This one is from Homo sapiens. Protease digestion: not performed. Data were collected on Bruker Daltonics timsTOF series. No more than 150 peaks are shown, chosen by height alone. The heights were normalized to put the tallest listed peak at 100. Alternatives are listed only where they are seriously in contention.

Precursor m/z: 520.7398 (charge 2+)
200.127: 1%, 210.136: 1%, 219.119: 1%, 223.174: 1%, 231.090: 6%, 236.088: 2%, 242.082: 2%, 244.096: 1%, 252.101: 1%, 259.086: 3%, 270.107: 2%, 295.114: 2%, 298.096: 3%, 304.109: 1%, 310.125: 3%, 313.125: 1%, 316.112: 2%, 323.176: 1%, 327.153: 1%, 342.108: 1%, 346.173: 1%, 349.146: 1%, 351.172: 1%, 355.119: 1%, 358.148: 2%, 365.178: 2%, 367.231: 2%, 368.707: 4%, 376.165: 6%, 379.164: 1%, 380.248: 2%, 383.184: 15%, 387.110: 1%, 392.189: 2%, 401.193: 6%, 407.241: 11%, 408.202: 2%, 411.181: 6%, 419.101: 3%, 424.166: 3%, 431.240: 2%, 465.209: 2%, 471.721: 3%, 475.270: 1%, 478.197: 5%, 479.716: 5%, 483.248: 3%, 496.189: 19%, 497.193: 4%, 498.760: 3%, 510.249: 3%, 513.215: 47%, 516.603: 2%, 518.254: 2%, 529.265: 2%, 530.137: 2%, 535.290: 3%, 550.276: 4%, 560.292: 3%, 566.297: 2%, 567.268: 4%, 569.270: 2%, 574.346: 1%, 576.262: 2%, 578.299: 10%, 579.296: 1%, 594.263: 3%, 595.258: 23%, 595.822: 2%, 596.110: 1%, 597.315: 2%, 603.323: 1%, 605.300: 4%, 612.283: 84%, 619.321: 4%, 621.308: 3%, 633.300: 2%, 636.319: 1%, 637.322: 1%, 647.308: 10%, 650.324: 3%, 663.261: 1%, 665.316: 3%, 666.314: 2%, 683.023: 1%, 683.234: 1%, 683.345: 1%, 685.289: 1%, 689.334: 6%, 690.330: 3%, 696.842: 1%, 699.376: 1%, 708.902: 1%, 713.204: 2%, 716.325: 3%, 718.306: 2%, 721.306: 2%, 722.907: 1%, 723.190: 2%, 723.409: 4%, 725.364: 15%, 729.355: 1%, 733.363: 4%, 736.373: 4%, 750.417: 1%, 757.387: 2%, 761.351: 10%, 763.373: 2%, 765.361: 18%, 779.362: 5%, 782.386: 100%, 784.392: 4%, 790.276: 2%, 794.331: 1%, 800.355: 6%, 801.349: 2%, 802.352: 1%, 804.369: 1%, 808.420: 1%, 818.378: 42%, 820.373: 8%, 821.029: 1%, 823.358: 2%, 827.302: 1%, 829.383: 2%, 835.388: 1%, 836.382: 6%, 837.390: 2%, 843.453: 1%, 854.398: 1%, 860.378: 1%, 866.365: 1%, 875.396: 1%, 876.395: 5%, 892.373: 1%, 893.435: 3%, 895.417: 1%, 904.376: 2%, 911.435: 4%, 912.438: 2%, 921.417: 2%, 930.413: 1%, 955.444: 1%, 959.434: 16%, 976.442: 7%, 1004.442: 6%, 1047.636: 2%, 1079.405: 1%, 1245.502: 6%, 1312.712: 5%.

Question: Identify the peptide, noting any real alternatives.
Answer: EEGLVHNGW (99%)

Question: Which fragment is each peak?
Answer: 259.086 b2+; 298.096 b3-H2O+; 316.112 b3+; 351.172 internal-VHN; 358.148 y3-H2O+; 376.165 y3+; 383.184 y7-NH3++; 407.241 internal-GLVH; 411.181 b4-H2O+; 496.189 y4-NH3+; 497.193 y4-NH3+ isotope; 510.249 b5-H2O+; 513.215 y4+; 595.258 y5-NH3+; 612.283 y5+; 637.322 a6+; 647.308 b6-H2O+; 665.316 b6+; 666.314 b6+ isotope; 725.364 y6+; 761.351 b7-H2O+; 765.361 y7-NH3+; 779.362 b7+; 782.386 y7+; 818.378 b8-H2O+; 836.382 b8+; 837.390 b8+ isotope; 911.435 y8+; 912.438 y8+ isotope

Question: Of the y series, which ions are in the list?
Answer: y3, y4, y5, y6, y7 and y8.

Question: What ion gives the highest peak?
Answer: At m/z 782.386 the ion is y7+, which denotes the last 7 residues (GLVHNGW), charge 1+.

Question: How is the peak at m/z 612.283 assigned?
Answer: The ion observed at m/z 612.283 is y5+. It represents the last 5 residues (VHNGW), charge 1+.

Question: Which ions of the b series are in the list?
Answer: b2, b3, b6, b7 and b8.